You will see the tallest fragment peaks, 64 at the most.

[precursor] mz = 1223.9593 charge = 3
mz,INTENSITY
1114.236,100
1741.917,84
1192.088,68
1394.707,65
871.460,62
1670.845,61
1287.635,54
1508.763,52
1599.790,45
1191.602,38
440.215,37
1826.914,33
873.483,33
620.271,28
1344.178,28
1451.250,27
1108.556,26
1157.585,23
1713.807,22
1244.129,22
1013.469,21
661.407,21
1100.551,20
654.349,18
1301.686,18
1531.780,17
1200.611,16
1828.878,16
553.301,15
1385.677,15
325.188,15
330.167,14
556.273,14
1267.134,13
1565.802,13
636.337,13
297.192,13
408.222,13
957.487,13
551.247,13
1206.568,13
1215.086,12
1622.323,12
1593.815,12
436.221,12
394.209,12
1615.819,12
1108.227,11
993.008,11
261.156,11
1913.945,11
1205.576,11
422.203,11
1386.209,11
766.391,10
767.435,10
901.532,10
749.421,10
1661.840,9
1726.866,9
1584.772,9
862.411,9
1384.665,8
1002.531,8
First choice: SIEPGGIDITLSSSLSQAGDPITEGNKEPDKTWVK
Conf.: 0.99
Modified residues: none
Chemical formula: C159H257N41O58
Calculated mass: 3668.8421 Da
Intensity explained: 68%
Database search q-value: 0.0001
Source protein: Nuclear receptor coactivator 7 (NCOA7, Q8NI08)
Neutral mass: 3668.856 Da
Interpreted peaks: internal-PGGI at 325.188, b3 at 330.167, internal-PGGID at 440.215, internal-PGGIDI at 553.301, b7-18 at 636.337, b7 at 654.349, y5 at 661.407, y13^2+ at 766.391, y15^2+ at 871.460, y7 at 873.483, y17^2+ at 957.487, y18^2+ at 993.008, y8 at 1002.531, y20^2+ at 1100.551, y32^3+ at 1114.236, y22-18^2+ at 1191.602, y22-17^2+ at 1192.088, y22^2+ at 1200.611, y23^2+ at 1244.129, y24^2+ at 1287.635, y11 at 1301.686, y25^2+ at 1344.178, y26-17^2+ at 1386.209, y26^2+ at 1394.707, y27^2+ at 1451.250, y28^2+ at 1508.763, y13 at 1531.780, y30^2+ at 1593.815, y31^2+ at 1622.323, y32-18^2+ at 1661.840, y32^2+ at 1670.845, y33-17^2+ at 1726.866, y15 at 1741.917, y17 at 1913.945

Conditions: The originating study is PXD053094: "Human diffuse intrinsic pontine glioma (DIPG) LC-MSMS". Taxonomy: Homo sapiens. enzyme=trypsin. MS instrument: Q Exactive HF | fragmentation: HCD.